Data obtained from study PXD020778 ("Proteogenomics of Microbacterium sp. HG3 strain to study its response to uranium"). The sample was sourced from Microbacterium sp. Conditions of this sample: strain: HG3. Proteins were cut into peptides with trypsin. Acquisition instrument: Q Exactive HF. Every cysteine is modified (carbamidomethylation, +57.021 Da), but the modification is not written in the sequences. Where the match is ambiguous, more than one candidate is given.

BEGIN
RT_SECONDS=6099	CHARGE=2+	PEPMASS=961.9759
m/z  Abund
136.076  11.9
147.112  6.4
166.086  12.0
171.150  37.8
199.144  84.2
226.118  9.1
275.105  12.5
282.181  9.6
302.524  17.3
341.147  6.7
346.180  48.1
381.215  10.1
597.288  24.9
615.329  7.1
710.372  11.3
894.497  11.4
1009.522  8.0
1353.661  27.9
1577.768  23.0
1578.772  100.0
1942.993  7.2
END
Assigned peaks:
y1 +K 147.11
y3 +YA 381.22
y5 +SE 597.29
y6 +I 710.37
y8 +AI 894.50
y9 +D 1009.52
y14 1577.77
b2 +VV 199.14
b3 +M[+15.9949] 346.18
b3-CH4SO 282.18
a2 171.15
int. PQ 226.12
int. PQD 341.15
Imm-Y 136.08
Plausible peptides:
  VVM[+15.9949]PQDDLDAIISEYAK (confidence 99%)
Elemental formula: C84H135N19O30S
Bonds covered: 8 of 16
Neutral mass: 1921.937 Da
Residues the ladder does not order: P4-L8, A10-I11, S13-E14, Y15-A16